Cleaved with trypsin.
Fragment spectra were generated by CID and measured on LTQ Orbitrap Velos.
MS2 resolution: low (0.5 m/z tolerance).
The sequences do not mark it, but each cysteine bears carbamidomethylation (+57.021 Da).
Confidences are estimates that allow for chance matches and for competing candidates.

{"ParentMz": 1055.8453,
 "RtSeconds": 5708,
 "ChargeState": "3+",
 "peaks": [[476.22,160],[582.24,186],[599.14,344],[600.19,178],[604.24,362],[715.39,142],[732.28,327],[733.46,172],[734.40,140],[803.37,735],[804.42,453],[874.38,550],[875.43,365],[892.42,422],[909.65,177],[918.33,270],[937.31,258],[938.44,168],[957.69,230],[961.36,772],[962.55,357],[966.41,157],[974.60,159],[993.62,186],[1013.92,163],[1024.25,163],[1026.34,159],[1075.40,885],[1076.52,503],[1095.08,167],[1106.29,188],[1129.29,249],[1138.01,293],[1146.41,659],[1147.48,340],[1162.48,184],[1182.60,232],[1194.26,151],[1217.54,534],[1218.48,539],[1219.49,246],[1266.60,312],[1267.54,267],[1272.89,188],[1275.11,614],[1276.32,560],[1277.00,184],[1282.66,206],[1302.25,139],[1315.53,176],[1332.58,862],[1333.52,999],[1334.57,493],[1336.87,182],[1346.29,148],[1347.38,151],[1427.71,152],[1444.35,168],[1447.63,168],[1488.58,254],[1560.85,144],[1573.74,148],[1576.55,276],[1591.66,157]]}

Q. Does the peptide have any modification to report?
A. Yes. What should be reported: a heavy SILAC label on K10 and a heavy SILAC label on R29.

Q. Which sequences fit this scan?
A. QSGQTDPLQK[Label:13C(6)15N(2)]EELQSGVDAANSAAQQYQR[Label:13C(6)15N(4)], probability 99%

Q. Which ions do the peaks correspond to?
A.
476.22	y3
599.14	b6-H2O
604.24	y4
732.28	y5
733.46	y5 isotope
803.37	y6
804.42	y6 isotope
874.38	y7
875.43	y7 isotope
937.31	b9-H2O
938.44	b9-H2O isotope
961.36	y8
962.55	y8 isotope
966.41	b18-NH3 2+ or b18-H2O 2+
1075.40	y9
1076.52	y9 isotope
1106.29	y20 2+
1138.01	b22-NH3 2+ or b22-H2O 2+
1146.41	y10 or b22 2+
1217.54	y11
1275.11	y23 2+
1315.53	y12-NH3
1332.58	y12
1447.63	y26 2+
1488.58	y14
1573.74	b14-NH3

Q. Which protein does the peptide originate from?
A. Ras GTPase-activating-like protein IQGAP1 (IQGAP1, P46940), residues 359 to 387.

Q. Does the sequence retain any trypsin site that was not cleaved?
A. None present.

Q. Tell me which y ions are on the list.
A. y3, y4, y5, y6, y7, y8, y9, y11, y12, y14, y20, y23 and y26.

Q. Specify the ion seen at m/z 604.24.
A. The m/z 604.24 peak is y4, meaning the last 4 residues (QYQR), charge 1+.